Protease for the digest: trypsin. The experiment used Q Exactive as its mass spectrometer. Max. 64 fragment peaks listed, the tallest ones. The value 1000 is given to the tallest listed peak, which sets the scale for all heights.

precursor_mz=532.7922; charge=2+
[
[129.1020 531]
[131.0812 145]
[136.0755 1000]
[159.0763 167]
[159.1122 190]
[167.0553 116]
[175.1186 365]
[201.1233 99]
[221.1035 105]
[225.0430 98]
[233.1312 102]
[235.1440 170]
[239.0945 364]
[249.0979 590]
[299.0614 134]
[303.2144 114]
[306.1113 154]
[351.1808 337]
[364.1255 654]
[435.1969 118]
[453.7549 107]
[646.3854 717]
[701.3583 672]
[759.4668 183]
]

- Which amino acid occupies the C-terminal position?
  It is arginine (R).

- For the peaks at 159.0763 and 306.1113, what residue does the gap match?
  Difference 147.0350, in line with methionine (M) with oxidation (residue mass 147.0354).

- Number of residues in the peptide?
  Number of residues: 9.

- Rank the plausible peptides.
  SAM(+15.99)ITIEKR
Confidence: confident, 99%

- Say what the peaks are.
  a2 131.08 | b2 159.08 | y1 175.12 | y2 303.21 | b3 306.11 | y7^2+ 453.75 | y5 646.39 | y6 759.47

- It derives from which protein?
  adenosine deaminase (AFUA_3G15090, Q4WZ26, Aspergillus fumigatus), residues 41 to 49.

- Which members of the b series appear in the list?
  b2 and b3.

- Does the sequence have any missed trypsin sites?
  Count: 1. Location: after K8.